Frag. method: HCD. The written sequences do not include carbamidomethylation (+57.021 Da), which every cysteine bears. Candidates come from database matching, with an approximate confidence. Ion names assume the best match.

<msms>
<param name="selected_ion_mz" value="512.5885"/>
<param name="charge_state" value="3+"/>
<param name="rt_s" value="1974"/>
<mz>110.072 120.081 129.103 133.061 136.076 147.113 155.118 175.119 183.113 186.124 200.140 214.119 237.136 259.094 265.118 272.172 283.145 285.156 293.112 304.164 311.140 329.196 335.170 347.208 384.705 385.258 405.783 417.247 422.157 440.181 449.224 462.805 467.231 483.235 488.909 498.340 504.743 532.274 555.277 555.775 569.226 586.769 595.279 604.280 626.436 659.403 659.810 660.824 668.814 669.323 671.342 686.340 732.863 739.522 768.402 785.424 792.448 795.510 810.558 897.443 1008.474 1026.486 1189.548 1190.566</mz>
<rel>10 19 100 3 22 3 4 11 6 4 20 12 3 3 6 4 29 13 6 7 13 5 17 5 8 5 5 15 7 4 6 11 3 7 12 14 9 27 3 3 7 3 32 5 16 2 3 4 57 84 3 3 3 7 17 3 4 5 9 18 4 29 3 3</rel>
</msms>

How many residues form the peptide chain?
Residues: 12.

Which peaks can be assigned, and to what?
ion	m/z
H immonium	110.072
F immonium	120.081
Y immonium	136.076
y(1)	175.119
b(2)-17	183.113
b(2)	200.140
int. VH	237.136
int. EE	259.094
int. YE-28	265.118
int. FY-28	283.145
int. YE	293.112
y(2)	304.164
int. FY	311.140
b(3)-18	329.196
y(5)(2+)	335.170
b(3)	347.208
y(6)(2+)	384.705
y(3)	417.247
int. YEE	422.157
int. FYE	440.181
y(7)(2+)	449.224
y(11)(3+)	488.909
y(8)-18(2+)	504.743
y(4)	532.274
int. FYEE	569.226
y(9)-17(2+)	586.769
y(9)(2+)	595.279
y(10)-18(2+)	659.810
y(10)(2+)	668.814
y(11)(2+)	732.863
y(6)	768.402
y(7)	897.443
y(8)-18	1008.474
y(8)	1026.486
y(9)	1189.548

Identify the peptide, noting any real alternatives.
#1 AKFYEEVHDLER, probability 99%